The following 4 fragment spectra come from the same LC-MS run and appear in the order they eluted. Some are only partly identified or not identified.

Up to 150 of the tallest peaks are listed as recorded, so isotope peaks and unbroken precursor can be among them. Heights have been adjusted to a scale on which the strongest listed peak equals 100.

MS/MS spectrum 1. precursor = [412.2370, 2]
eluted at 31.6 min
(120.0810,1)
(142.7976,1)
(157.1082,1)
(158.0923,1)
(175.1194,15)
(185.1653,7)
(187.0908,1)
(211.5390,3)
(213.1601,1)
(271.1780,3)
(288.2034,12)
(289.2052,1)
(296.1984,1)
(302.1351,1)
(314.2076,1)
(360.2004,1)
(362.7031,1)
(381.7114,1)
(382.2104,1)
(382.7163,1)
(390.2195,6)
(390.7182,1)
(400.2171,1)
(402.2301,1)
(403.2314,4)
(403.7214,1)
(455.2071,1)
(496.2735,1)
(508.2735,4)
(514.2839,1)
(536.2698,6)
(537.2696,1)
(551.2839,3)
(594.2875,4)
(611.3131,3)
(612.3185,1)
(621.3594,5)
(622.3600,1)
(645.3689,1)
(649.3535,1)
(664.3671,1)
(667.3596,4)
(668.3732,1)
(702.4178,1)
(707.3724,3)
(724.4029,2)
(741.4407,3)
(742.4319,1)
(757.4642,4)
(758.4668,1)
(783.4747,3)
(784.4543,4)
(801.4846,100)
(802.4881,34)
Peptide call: VLTAELR, carrying a sodium ion in place of a proton (+21.982 Da) at an undetermined site 90%
Fragment assignments:
- 175.1194: y_1
- 288.2034: y_2
- 611.3131: y_5
- 724.4029: y_6
- 362.7031: y_6++
- 213.1601: b_2
- 314.2076: b_3
- 536.2698: b_5
- 649.3535: b_6
- 157.1082: y_1-H2O
- 158.0923: y_1-NH3
- 271.1780: y_2-NH3
- 594.2875: y_5-NH3
- 707.3724: y_6-NH3
- 296.1984: b_3-H2O
- 185.1653: a_2
- 508.2735: a_5
- 621.3594: a_6
- 403.2314: p-H2O++
- 403.7214: p-NH3++
- 289.2052: y_2 M+1
- 537.2696: b_5 M+1
- 612.3185: y_5 M+1
- 622.3600: a_6 M+1

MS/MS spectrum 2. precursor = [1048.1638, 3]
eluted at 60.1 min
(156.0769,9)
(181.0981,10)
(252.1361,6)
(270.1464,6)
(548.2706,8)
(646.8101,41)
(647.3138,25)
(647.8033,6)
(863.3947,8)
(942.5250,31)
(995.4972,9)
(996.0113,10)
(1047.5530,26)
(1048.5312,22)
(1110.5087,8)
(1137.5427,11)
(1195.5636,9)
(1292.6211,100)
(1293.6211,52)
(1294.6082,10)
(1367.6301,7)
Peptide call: QPEPIEWTEQENPTAVPPVEDEAGASLAH as its M+1 isotope 60%
Fragment assignments:
- 156.0769: y_1
- 1195.5636: y_12
- 1292.6211: y_13
- 646.8101: y_13++
- 1110.5087: b_9
- 1367.6301: b_11
- 548.2706: b_5-NH3
- 863.3947: b_7-NH3
- 252.1361: PTA-H2O internal
- 270.1464: PTA internal
- 647.3138: y_13++ M+1
- 1293.6211: y_13 M+1

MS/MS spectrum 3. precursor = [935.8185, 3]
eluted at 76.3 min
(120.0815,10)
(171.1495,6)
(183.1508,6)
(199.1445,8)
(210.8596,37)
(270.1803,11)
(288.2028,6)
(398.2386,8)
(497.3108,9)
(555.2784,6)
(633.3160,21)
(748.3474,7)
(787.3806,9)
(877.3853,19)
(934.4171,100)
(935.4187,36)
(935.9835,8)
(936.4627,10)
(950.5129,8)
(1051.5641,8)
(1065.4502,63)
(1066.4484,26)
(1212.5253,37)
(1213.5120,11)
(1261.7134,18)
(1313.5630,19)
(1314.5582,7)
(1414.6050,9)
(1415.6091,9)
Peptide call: VVALNPVAGETP[Oxidation]LLTTFMGEDSEEIR as its M+1 isotope 75%; alternatively VVALNP[Oxidation]VAGETPLLTTFMGEDSEEIR as its M+1 isotope 15%
The doubt is over which residue is modified.
Fragment assignments (first sequence):
- 288.2028: y_2
- 633.3160: y_5
- 748.3474: y_6
- 877.3853: y_7
- 1065.4502: y_9
- 1212.5253: y_10
- 1313.5630: y_11
- 1414.6050: y_12
- 199.1445: b_2
- 270.1803: b_3
- 497.3108: b_5
- 950.5129: b_10
- 1051.5641: b_11
- 171.1495: a_2
- 398.2386: VALN internal
- 555.2784: PVAGET internal
- 120.0815: Imm-F
- 1066.4484: y_9 M+1
- 1314.5582: y_11 M+1
- 1415.6091: y_12 M+1

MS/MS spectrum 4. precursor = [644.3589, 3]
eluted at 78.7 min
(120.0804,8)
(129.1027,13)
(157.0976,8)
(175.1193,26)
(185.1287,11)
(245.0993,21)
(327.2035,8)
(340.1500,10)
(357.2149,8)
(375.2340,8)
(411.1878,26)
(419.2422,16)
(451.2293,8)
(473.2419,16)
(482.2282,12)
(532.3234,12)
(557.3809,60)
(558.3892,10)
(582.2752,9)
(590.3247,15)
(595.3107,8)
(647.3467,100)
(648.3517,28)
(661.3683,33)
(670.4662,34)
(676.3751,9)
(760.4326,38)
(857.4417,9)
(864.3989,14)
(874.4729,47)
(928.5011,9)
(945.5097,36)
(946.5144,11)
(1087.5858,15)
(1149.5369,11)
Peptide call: GVTPFLDLPETVELPFR as its M+1 isotope 90%
Modifications: none
Residues whose order the peaks leave open: G1-V2, T3-L8, P9-T11, P15-F16
Fragment assignments:
- 175.1193: y_1
- 419.2422: y_3
- 532.3234: y_4
- 661.3683: y_5
- 760.4326: y_6
- 1087.5858: y_9
- 157.0976: b_2
- 928.5011: y_16-NH3++
- 129.1027: a_2
- 473.2419: PFLD internal
- 120.0804: Imm-F

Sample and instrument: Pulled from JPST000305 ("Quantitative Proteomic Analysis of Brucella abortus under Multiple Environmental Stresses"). The sample was taken from Brucella abortus. Brucella abortus was exposed for 3 h to seven single stresses (serum, nutrient starvation, acid/heat/salt/osmotic, peroxide/nitric oxide, oxygen deficiency, iron limitation, polymyxin B) and a combined multi-stress, then compared with a control grown in tryptic soy broth. Label-free proteomics quantified the proteome changes, with two biological and two technical replicates per condition. Cells were washed, sonicated in lysis buffer, then proteins were reduced, alkylated and trypsin-digested in solution. Nano-LC C18, 195 min gradient, Q Exactive HF, data-dependent top-15 HCD, label-free quantification with Proteome Discoverer/SEQUEST. Conditions of this sample: strain: 104-M; material: cells. Cleavage enzyme: trypsin.